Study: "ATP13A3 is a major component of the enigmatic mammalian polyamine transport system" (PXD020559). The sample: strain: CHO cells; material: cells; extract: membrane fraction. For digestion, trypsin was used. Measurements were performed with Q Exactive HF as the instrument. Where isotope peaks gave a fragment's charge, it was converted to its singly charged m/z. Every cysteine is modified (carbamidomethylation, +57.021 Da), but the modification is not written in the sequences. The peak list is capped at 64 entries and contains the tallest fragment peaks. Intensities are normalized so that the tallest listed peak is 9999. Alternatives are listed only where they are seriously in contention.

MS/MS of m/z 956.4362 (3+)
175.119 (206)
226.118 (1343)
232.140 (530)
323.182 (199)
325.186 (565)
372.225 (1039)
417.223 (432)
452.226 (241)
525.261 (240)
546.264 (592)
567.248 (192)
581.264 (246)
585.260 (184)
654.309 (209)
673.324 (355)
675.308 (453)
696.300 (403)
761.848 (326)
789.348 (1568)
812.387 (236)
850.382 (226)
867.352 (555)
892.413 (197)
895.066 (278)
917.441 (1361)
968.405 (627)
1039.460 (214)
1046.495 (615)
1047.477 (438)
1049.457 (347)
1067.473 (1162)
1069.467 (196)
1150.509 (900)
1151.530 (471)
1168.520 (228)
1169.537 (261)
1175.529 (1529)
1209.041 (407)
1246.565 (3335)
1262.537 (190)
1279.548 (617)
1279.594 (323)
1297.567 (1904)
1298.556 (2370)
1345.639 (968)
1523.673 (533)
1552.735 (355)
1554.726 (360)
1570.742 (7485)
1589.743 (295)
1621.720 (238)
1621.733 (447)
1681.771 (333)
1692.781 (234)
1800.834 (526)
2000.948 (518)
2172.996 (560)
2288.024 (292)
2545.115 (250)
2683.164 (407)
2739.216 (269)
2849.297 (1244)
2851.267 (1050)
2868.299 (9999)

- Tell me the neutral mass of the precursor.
  Result 2866.287 Da; calc: (m/z − 1.00728) × 3.

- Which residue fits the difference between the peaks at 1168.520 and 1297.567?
  Taking the difference yields 129.047, in agreement with glutamate (E), residue mass 129.043.

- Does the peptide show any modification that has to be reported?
  None.

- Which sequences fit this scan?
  {"KGHEENGDTVTEPQVAEEKNEEANGR": "99%"}

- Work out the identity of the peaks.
  1570.742 y14, 1246.565 y11, 1297.567 b12, 789.348 y7, 1175.529 y10, 917.441 y8, 226.118 internal PQ, 1067.473 b10, 1345.639 y12, 1150.509 b11-H2O, 968.405 b9, 1279.548 b12-H2O, 1046.495 y9, 546.264 y5, 325.186 internal PQV, 2172.996 y20, 867.352 b8, 232.140 y2, 1800.834 y16, 2000.948 y18, 675.308 y6, 1621.733 b15, 417.223 y4, 673.324 y12²⁺, 1552.735 y14-H2O, 1049.457 b10-H2O, 1681.771 y15-H2O, 761.848 b14²⁺, 2739.216 y25, 2545.115 y23, 581.264 b5, 452.226 b4, 1692.781 b16, 1168.520 b11, 654.309 internal PQVAEE, 175.119 y1, 323.182 b3, 892.413 y16-NH3²⁺

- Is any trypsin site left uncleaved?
  2 in total, after K1 and K19.

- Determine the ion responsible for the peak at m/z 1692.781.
  For m/z 1692.781, the assignment is b16: the first 16 residues (KGHEENGDTVTEPQVA), charge 1+.